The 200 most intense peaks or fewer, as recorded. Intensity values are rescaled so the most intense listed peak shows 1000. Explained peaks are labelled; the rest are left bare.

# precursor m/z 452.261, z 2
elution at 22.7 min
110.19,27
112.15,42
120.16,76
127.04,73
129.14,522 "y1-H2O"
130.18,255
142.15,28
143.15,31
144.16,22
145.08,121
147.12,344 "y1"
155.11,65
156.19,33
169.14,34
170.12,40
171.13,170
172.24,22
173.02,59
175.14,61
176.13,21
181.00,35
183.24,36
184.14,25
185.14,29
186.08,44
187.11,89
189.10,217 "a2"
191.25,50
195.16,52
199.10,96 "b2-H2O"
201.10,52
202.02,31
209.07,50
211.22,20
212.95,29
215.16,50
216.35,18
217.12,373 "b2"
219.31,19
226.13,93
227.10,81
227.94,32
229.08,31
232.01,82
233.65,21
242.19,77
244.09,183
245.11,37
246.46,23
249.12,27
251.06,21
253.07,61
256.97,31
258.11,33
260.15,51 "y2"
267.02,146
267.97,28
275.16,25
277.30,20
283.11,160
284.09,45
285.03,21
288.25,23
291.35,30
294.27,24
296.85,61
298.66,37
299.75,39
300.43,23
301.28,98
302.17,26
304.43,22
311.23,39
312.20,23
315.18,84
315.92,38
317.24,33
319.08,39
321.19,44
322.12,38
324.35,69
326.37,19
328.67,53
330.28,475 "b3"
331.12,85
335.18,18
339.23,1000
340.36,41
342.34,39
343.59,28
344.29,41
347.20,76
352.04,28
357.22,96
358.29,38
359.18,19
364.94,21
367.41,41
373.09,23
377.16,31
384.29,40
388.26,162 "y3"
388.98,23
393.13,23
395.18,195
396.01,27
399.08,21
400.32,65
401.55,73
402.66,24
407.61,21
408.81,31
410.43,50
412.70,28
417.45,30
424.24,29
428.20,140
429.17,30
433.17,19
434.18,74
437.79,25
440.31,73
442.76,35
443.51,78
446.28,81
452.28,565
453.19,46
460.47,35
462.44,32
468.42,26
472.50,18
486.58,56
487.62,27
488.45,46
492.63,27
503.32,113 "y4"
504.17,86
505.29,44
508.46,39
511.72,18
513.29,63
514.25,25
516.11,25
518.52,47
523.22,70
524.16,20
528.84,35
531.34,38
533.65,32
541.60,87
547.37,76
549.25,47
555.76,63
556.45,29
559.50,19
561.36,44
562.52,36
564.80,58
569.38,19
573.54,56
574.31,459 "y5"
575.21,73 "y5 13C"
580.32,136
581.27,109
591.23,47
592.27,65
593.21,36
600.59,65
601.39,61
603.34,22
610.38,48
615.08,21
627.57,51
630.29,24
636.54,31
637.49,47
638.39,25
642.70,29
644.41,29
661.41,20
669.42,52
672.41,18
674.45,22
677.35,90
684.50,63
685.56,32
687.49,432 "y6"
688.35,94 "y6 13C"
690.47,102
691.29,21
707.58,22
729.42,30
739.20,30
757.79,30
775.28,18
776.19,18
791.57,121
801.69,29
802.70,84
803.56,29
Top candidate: TDLADKLK
Certainty: secure, 99%
Alternative assignments: none found
Mods: none | Elemental formula: C39H70N10O14 | Calculated monoisotopic mass: 902.5073 Da | Share of listed intensity explained: 25% | Bond coverage: 6 of 7 | Source protein: S-adenosylmethionine synthase (metK, A9W731) | Position in protein: 381-388 | Measured neutral mass: 902.507 Da | Order taken from the database: T1-D2

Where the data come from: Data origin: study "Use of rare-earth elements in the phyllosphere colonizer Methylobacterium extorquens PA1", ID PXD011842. The origin of the sample is Methylorubrum extorquens PA1. Sample details: strain: PA1; material: bacterial cells. Cleaved with trypsin. Fragmentation was carried out by HCD, with Orbitrap Fusion as the instrument. Fragment masses are of low resolution, good to about 0.5 m/z.